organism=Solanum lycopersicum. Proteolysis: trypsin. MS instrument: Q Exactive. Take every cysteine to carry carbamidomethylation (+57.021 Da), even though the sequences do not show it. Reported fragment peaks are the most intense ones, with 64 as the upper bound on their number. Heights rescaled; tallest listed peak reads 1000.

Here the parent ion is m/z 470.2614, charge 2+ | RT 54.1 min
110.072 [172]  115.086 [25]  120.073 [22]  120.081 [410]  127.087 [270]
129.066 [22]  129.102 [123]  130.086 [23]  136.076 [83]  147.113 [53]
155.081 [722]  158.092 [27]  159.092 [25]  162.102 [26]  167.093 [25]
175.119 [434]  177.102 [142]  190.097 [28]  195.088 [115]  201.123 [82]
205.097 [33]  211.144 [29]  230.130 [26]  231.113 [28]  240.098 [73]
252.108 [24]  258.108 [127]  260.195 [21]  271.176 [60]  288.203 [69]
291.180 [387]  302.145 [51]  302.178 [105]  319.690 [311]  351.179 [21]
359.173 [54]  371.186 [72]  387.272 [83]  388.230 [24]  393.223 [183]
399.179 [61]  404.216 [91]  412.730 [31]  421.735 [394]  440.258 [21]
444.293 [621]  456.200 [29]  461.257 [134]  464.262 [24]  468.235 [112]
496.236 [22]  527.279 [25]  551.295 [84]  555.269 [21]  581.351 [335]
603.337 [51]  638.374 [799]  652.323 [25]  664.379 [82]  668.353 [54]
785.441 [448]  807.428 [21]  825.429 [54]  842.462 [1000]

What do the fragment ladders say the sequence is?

In neutral form, the 2+ precursor at m/z 470.2614 has a mass of 938.508 Da.

Start at 19.018 (water plus a proton) and follow the y series from the C-terminus:
y1 175.119: +156.101 = R
y2 288.203: +113.084 = L/I
y3 387.272: +99.069 = V
y4 444.293: +57.021 = G
y5 581.351: +137.058 = H
y6 638.374: +57.023 = G
y7 785.441: +147.067 = F
y8 842.462: +57.021 = G
Mass difference, last y ion to MH+: 97.05 = P

b series, N-terminal end first, starting from the mass of a proton (1.007):
b2 155.081: +154.074 = a gap consistent with G + P
b4 359.173: +204.092 = a gap consistent with F + G
b ion 652.323: +293.150 = a gap consistent with H + R
The whole peptide (MH+ - H2O) lies 269.18 above the last b ion, matching a gap consistent with L/I + R

Matched peptide: PGFGHGVLR. Calculated mass: 938.509 Da. The steps do not tell L from I, so the letters chosen there are not shown by the ladders.

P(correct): 0.99
Peak assignments: [(110.072, "Imm-H"), (120.081, "Imm-F"), (127.087, "a2"), (155.081, "b2"), (158.092, "y1-17"), (167.093, "int GH-28"), (175.119, "y1"), (177.102, "int GF-28"), (195.088, "int GH"), (205.097, "int GF"), (252.108, "int GHG"), (271.176, "y2-17"), (288.203, "y2"), (291.180, "y5^2+"), (319.690, "y6^2+"), (351.179, "int GHGV"), (359.173, "b4"), (387.272, "y3"), (393.223, "y7^2+"), (399.179, "int GFGH"), (421.735, "y8^2+"), (444.293, "y4"), (461.257, "precursor-18^2+"), (581.351, "y5"), (638.374, "y6"), (652.323, "b7"), (785.441, "y7"), (825.429, "y8-17"), (842.462, "y8")]